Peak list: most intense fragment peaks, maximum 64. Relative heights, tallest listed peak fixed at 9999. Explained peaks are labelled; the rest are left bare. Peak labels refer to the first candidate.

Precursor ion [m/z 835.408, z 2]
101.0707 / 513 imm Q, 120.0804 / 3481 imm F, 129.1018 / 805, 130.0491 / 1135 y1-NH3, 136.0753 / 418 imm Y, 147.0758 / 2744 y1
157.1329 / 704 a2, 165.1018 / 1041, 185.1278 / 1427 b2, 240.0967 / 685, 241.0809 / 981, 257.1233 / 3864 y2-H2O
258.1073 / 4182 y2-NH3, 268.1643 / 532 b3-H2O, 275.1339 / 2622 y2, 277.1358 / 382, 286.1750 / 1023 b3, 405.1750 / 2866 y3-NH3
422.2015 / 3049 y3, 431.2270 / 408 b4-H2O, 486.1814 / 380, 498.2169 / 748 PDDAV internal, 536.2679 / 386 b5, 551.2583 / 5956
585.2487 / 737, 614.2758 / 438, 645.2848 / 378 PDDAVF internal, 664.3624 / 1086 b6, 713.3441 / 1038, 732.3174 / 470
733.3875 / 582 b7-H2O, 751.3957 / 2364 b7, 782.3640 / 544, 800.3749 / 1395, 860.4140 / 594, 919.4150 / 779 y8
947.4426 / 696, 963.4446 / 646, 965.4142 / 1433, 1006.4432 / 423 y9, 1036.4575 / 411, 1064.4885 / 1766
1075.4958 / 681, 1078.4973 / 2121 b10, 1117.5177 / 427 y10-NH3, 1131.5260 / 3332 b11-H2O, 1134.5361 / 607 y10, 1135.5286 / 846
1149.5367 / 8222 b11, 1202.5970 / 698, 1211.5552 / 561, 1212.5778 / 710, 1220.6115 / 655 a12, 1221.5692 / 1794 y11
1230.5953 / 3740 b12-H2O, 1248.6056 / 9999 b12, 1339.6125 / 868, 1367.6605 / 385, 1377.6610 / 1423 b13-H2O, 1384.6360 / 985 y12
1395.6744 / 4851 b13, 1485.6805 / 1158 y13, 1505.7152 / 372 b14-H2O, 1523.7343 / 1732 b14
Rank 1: IATYSKSPDDAVFQQ [99%]
Mods: none
Calculated monoisotopic mass: 1668.7995 Da
Cleavages seen: 11 of 14
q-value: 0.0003
Taxon: Bos taurus
Neutral mass: 1668.801 Da

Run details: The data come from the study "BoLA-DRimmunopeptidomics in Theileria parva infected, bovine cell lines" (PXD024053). Taxonomy: Bos taurus. Peptides analyzed as is, no protease digest.